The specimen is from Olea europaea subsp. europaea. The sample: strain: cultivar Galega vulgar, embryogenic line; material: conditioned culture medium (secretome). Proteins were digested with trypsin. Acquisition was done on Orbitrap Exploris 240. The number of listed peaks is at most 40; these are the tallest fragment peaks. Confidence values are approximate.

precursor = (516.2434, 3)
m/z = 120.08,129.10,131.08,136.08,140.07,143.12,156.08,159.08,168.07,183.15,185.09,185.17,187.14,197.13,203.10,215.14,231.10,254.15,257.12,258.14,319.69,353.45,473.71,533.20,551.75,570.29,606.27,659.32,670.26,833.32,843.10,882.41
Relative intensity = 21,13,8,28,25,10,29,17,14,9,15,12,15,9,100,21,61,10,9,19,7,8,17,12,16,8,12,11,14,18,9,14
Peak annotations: 156.08 = y1 +H | 257.12 = y2 +T | 533.20 = y4 +EM[+15.9949] | 670.26 = y5 +H | 833.32 = y6 +Y | 473.71 = y7^2+ +L | 551.75 = y9^2+ +GV | 231.10 = b2 +TE | 606.27 = y5-64 | 882.41 = y7-64 | 203.10 = a2 | 131.08 = internal TG-28 | 159.08 = internal TG | 187.14 = internal IT-28 | 197.13 = internal IT-18 | 215.14 = internal IT | 258.14 = internal TGV | 136.08 = immonium Y
Putative peptide: TEITGVLYHEM[+15.9949]TH
Match probability: 0.98
Calculated monoisotopic mass: 1545.7133 Da
Precursor mass error: -3.2 ppm
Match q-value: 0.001
Specificity: one end was not made by the enzyme
Order taken from the database: T1-E2, I3-T4, G5-V6, E10-M11